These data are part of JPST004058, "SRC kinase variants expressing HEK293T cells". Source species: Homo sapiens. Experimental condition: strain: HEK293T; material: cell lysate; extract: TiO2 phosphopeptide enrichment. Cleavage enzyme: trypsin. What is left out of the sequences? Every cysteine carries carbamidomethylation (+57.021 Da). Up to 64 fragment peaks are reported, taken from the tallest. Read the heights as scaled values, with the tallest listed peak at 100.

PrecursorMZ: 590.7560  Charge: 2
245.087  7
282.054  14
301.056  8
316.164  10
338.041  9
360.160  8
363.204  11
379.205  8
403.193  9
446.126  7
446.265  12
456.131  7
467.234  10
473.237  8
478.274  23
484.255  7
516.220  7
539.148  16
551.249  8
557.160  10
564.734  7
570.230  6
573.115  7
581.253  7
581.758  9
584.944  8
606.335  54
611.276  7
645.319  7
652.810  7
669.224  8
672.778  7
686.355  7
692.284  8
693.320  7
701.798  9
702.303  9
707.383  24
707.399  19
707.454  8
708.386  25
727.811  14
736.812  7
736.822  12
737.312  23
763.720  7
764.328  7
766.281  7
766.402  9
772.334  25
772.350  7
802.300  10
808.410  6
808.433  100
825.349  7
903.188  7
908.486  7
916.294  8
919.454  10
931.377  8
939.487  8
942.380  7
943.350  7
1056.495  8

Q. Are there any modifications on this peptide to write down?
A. Yes, the following: phosphorylation on Y1.

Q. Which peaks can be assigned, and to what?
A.
y3	379.205
y4	478.274
y5	606.335
y6	707.383
y7	808.433
b6	802.300
y8-H2O	919.454
b4-H2O	557.160
a3	446.126
precursor-H2O^2+	581.758

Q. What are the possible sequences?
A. Y(ph)ETTQVFGR
ID confidence: 99%

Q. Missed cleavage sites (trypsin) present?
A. None present.

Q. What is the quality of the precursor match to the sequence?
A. Calc. m/z 590.7554, error +1.1 ppm.